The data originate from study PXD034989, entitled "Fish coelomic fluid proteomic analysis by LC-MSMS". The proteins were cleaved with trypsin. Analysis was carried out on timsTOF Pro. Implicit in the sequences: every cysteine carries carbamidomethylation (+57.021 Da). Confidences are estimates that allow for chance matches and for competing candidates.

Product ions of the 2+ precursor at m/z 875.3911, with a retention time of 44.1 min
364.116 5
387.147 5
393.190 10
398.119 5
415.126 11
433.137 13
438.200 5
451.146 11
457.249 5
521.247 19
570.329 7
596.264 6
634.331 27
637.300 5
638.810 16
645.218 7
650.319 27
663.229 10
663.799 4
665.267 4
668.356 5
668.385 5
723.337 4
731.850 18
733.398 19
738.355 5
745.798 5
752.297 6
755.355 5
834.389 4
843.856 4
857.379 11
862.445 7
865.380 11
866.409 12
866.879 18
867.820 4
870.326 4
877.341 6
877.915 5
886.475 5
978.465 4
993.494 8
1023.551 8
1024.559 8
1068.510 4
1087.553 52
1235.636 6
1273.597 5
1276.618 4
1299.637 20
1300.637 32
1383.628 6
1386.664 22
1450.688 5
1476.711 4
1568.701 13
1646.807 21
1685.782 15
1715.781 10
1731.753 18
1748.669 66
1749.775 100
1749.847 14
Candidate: EM[Oxidation]SSPDPQEVLQAM[Oxidation]R
Confidence in the match: 0.99
Elemental formula: C70H116N20O28S2
Mass error: -1.9 ppm
Bonds covered: 8 of 14
Precursor neutral mass: 1748.768 Da
Order not shown by the fragments: E1-S3, P5-D6, P7-Q8, A13-R15
Ions assigned: b3 = 364.116 | b4-CH4SO = 387.147 | y3 = 393.190 | b4-H2O = 433.137 | int(PDPQ) = 438.200 | b4 = 451.146 | y4-CH4SO = 457.249 | y4 = 521.247 | y5-CH4SO = 570.329 | y5 = 634.331 | b6-H2O = 645.218 | y11^2 = 650.319 | b6 = 663.229 | y6 = 733.398 | y7 = 862.445 | precursor-NH3^2 = 866.879 | b8-H2O = 870.326 | y9-CH4SO = 1023.551 | y9-CH4SO iso1 = 1024.559 | y9 = 1087.553 | y11-CH4SO = 1235.636 | y11 = 1299.637 | y11 iso1 = 1300.637 | y12 = 1386.664 | precursor = 1749.775